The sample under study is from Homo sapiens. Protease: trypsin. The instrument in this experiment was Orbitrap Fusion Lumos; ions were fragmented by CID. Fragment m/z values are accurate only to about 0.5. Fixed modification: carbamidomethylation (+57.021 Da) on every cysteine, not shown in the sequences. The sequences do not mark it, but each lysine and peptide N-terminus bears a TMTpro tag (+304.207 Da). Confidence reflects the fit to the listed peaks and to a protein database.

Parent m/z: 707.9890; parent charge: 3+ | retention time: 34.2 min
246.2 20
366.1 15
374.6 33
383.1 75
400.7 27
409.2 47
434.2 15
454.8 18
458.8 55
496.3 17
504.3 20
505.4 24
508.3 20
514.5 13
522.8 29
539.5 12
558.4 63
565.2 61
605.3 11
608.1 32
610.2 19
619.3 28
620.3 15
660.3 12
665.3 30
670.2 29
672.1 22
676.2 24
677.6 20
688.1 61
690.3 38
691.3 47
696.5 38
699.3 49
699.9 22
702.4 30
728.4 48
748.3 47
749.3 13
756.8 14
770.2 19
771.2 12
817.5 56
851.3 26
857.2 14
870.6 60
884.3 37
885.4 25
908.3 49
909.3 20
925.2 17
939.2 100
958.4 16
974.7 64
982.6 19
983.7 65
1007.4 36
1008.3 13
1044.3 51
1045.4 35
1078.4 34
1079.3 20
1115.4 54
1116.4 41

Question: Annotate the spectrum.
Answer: y2 246.2; y3 383.1; y4 496.3; y5 610.2; y6 770.2; y7 884.3; y8 1044.3; y8²⁺ 522.8; y9 1115.4; y9²⁺ 558.4; y10²⁺ 608.1; y11²⁺ 688.1; y11³⁺ 458.8; b1 434.2; b3 619.3; b4 748.3; b5 908.3; b5²⁺ 454.8; b6 1007.4; b6²⁺ 504.3; b7 1078.4; b10²⁺ 756.8; b12²⁺ 870.6; b13²⁺ 939.2; b14²⁺ 974.7; y3-NH3 366.1; b3 13C 620.3; b4 13C 749.3; y6 13C 771.2; y7 13C 885.4; b5 13C 909.3; b6 13C 1008.3; y8 13C 1045.4; b7 13C 1079.3; y9 13C 1116.4

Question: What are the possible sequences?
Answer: EANECVACNCNLHAR (prob. 0.99)

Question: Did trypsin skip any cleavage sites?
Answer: No missed sites.

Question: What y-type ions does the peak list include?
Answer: y2, y3, y4, y5, y6, y7, y8, y9, y10 and y11.